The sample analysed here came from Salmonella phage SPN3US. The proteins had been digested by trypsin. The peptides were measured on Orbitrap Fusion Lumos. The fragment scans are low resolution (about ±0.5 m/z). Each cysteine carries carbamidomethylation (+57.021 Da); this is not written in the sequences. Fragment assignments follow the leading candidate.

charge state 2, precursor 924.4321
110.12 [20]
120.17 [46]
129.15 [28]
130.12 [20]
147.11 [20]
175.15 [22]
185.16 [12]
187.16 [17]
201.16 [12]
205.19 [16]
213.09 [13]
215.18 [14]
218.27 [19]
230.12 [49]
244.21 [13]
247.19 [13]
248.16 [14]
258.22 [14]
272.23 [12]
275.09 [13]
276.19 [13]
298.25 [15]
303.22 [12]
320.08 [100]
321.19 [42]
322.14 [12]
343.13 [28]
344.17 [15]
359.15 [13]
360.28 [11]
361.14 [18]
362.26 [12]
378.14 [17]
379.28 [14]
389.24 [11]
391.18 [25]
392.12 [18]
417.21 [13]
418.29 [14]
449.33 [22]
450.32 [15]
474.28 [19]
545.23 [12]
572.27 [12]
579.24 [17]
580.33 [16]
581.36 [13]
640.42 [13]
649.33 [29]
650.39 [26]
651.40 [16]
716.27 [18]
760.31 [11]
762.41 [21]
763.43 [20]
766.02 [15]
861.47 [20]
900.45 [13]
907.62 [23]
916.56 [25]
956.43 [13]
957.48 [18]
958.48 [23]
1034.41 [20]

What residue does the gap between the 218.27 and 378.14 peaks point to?
A residue mass of 160.03, that of cysteine (C) with carbamidomethylation, matches the observed gap of 159.87.

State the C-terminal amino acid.
Lysine [K].

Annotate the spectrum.
b3 at 320.08, y6 at 649.33, y1-H2O at 129.15, a4 at 391.18, y4 at 449.33, y7 at 762.41, immonium H at 110.12, y1 at 147.11, y2 at 218.27, y3-NH3 at 361.14, b2-H2O at 187.16, y3 at 378.14, b2 at 205.19, y9 at 956.43, y2-NH3 at 201.16, b6-H2O at 545.23

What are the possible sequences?
FGDVGSDTLGHIAEACAK (prob. 99%)

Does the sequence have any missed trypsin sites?
No missed cleavages.

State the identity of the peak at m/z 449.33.
The signal at m/z 449.33 is annotated y4: the last 4 residues (ACAK), charge 1+.

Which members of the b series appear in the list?
b2 and b3.

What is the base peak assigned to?
The peak at m/z 320.08 is b3: the first 3 residues (FGD), charge 1+.